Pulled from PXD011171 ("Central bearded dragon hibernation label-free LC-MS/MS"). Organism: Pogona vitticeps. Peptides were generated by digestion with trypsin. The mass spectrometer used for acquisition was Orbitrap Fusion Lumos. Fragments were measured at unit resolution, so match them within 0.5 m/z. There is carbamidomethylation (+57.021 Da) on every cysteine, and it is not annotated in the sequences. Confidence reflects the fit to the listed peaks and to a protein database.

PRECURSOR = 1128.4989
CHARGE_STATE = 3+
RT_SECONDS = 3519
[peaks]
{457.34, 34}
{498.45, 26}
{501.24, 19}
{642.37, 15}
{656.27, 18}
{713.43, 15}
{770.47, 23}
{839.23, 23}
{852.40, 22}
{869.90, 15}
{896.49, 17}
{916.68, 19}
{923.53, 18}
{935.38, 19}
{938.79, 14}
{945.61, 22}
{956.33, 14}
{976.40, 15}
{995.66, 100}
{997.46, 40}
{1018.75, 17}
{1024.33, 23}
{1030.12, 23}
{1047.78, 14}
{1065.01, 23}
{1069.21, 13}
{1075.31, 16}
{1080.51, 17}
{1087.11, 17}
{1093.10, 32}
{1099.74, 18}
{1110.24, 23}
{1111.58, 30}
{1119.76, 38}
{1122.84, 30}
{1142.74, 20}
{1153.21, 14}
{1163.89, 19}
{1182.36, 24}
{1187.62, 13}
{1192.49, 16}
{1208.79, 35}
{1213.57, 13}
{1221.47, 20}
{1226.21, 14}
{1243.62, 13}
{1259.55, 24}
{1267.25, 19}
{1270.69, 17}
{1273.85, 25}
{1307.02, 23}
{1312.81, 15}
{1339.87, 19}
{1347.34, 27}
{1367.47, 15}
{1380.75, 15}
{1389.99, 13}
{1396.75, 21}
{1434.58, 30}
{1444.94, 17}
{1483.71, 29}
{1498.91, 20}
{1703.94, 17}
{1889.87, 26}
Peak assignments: {"y4+": 457.34, "y6+": 642.37, "y7+": 770.47, "y9+": 995.66, "y9++": 498.45, "y13+": 1396.75, "y14+": 1483.71, "y16+": 1703.94, "y16++": 852.40, "y18+": 1889.87, "y18++": 945.61, "y22++": 1208.79, "y25++": 1389.99, "y26+++": 956.33, "b7+": 839.23, "b22++": 1243.62, "b4-NH3+": 501.24, "b10-H2O+": 1182.36, "prec-H2O+++": 1122.84}
Peptide: QMEESSFEMTFFGEGYSTGQDPQQGKPNVK [very strong, 99%]
Mods: none
Molecular formula: C146H215N37O52S2
Monoisotopic mass: 3382.4758 Da
Error: -0.3 ppm
Matched intensity: 36%
Protein: Saccharopine dehydrogenase-like oxidoreductase (SCCPDH, A0A6J0T4X2)
Position in protein: 328-357